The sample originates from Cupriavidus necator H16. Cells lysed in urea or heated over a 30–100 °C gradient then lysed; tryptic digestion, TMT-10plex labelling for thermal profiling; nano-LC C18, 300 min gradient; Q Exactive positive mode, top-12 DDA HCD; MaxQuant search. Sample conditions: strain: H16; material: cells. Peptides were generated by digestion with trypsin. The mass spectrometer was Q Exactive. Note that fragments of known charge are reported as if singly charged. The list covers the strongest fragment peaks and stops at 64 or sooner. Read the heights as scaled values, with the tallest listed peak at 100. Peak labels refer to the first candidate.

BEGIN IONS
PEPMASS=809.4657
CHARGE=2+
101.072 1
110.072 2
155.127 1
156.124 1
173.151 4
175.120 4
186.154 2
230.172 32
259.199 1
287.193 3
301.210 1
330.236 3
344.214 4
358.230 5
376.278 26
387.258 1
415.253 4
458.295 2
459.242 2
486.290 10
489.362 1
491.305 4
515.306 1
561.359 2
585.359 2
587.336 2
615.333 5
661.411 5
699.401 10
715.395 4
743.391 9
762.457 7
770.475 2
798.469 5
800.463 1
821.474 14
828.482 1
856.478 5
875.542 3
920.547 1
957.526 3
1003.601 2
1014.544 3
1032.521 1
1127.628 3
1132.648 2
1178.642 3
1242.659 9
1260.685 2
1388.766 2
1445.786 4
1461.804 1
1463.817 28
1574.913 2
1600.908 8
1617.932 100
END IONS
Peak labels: 376.278 -> y1, 491.305 -> y2, 661.411 -> y4, 762.457 -> y5, 875.542 -> y6, 1003.601 -> y7, 1132.648 -> y8, 287.193 -> b1, 358.230 -> b2, 486.290 -> b3, 615.333 -> b4, 743.391 -> b5, 856.478 -> b6, 957.526 -> b7, 1014.544 -> b8, 1127.628 -> b9, 1242.659 -> b10, 259.199 -> a1, 330.236 -> a2, 458.295 -> a3, 587.336 -> a4, 715.395 -> a5, 828.482 -> a6, 800.463 -> prec-18^2+, 1617.932 -> prec, 101.072 -> imm. Q, 230.172 -> whole tag
Rank 1: [+229.1629]-GAQEQLTGIDK[+229.1629]
Est. probability: 0.99
Mods: a TMT 6/10/11-plex tag on the N-terminus and a TMT 6/10/11-plex tag on K11 | Molecular formula: C64[13C]8H122N16[15N]2O23 | Monoisotopic mass: 1616.9139 Da | Share of listed intensity explained: 68% | Cleavages seen: 10 of 10 | From protein: Outer membrane protein assembly factor BamC (bamC, Q0KCC5) | Residues: 210-220